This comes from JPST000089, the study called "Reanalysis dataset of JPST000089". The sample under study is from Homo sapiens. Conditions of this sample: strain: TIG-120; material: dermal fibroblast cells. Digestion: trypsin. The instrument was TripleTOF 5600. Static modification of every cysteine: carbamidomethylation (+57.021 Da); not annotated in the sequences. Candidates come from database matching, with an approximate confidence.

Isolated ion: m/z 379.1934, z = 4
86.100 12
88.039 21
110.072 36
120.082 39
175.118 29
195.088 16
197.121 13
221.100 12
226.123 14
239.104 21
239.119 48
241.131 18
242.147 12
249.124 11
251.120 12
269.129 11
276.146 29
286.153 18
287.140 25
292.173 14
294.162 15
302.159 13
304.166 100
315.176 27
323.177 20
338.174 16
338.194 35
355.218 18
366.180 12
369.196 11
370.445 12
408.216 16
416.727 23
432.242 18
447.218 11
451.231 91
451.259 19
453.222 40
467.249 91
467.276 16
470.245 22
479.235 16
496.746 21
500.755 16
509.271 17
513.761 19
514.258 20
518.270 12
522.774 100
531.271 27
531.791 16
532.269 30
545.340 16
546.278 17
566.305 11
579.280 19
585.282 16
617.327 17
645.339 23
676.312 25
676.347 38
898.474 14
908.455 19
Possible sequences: {"HTVDQTRPGAFER": "99%"}
Elemental formula: C64H100N22O21
Precursor error: +0.8 ppm
Intensity explained: 49%
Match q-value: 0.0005
Protein match: Prolow-density lipoprotein receptor-related protein 1 (LRP1, Q07954)
Observed mass: 1512.744 Da
Ions assigned: 304.17 y(2), 522.77 y(9)-NH3(2+), 451.23 y(3), 467.25 y(8)(2+), 120.08 immonium F, 676.35 y(6), 110.07 immonium H, 532.27 b(10)(2+), 175.12 y(1), 531.27 y(9)(2+), 287.14 y(2)-NH3, 416.73 y(7)(2+), 496.75 b(9)(2+), 88.04 immonium D, 579.28 y(5), 286.15 y(2)-H2O, 408.22 y(7)-NH3(2+), 226.12 y(3)(2+), 221.10 b(2)-H2O, 447.22 b(12)(3+)